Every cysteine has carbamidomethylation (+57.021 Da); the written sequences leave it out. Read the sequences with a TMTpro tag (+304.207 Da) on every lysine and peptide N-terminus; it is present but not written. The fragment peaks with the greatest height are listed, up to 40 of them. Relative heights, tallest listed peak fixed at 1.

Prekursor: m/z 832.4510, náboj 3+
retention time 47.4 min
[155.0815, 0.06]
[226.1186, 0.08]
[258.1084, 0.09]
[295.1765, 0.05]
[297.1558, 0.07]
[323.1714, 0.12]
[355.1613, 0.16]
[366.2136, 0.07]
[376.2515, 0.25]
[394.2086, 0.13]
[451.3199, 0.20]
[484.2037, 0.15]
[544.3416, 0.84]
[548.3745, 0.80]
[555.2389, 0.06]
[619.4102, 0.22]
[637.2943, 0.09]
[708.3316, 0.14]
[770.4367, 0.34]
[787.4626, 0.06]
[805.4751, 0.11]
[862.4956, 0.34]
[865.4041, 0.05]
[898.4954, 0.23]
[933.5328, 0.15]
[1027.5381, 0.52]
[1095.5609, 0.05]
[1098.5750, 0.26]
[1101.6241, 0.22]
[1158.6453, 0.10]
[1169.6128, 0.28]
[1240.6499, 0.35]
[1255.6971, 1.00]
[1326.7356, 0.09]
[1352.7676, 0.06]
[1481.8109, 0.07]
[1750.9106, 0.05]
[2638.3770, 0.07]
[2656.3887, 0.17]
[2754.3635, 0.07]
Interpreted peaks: 451.32 y1, 548.37 y2, 619.41 y3, 805.48 y5, 862.50 y6, 933.53 y7, 1101.62 y9, 1158.65 y10, 1255.70 y11, 1326.74 y12, 376.25 b1, 544.34 b3, 770.44 b5, 898.50 b6, 1027.54 b7, 1098.58 b8, 1169.61 b9, 1240.65 b10, 366.21 y4-NH3++, 787.46 y5-H2O, 155.08 int PG, 226.12 int APG, 258.11 int EQ, 297.16 int AAPG, 323.17 int APGP, 355.16 int PEQ, 394.21 int PGPAA, 484.20 int PEQE, 555.24 int PEQEA
Plausible peptides:
1) APAPEQEAAAPGPAAGGEAPK (very strong, 99%)
Molecular formula: C97[13C]14H177N25[15N]4O35
Calculated mass: 2494.3313 Da
Share of listed intensity explained: 89%
Protein match: Brain acid soluble protein 1 (Basp1, Q05175)
Residues: 102-122
Protein's organism: Rattus norvegicus
Cleavage: one end was not made by the enzyme
Order not fixed by the main ion series: P2-A3, P4-E5, P13-A14, G17-E18

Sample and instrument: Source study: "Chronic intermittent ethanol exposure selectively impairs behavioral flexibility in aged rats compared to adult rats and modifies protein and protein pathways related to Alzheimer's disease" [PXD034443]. Sample organism: Rattus norvegicus. Experimental condition: material: hippocampus; time: young adult (8 weeks old at start); tmt mix: ethanol gavage and water gavage rats; fraction: 14. Digestion of the proteins employed trypsin. The instrument used was Q Exactive HF.